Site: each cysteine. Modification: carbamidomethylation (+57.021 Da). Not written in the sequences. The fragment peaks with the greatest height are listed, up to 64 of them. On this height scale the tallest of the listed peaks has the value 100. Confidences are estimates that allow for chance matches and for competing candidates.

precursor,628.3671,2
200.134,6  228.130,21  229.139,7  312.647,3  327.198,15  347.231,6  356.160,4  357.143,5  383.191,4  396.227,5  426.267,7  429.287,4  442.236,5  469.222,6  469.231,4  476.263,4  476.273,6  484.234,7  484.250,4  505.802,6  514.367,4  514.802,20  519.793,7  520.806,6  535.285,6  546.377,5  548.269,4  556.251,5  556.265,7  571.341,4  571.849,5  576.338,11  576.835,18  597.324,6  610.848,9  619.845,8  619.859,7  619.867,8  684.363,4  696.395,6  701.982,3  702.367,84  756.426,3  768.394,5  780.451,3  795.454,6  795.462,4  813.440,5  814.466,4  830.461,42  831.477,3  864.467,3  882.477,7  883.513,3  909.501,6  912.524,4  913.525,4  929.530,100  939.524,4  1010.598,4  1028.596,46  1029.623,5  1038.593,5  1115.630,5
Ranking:
  NIVVKPEEISK | 99%
Modified residues: none
Molecular formula: C56H98N14O18
Explained intensity: 61%
Protein match: Small ribosomal subunit protein eS4 (rps4e, A0ABY6HV52)
Protein positions: 150-160
Species: Candidatus Lokiarchaeum
Neutral mass: 1254.720 Da
Interpreted peaks: y_3 at 347.23, y_4 at 476.27, y_6 at 702.37, y_7 at 830.46, y_8 at 929.53, y_9 at 1028.60, y_9²⁺ at 514.80, y_10²⁺ at 571.34, b_2 at 228.13, b_3 at 327.20, b_4 at 426.27, b_7 at 780.45, b_8 at 909.50, y_6-H2O at 684.36, y_7-NH3 at 813.44, y_9-H2O at 1010.60, y_9-H2O²⁺ at 505.80, precursor-NH3²⁺ at 619.86, int(PEEI) at 469.23

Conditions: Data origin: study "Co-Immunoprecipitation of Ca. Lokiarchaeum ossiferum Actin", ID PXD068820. Derived from Candidatus Lokiarchaeum ossiferum. Conditions of this sample: material: formaldehyde-crosslinked cell lysate; treatment: IgG beads (control); extract: immunoprecipitation, on-bead digest. Cleavage enzyme: trypsin. Note that the instrument was timsTOF HT.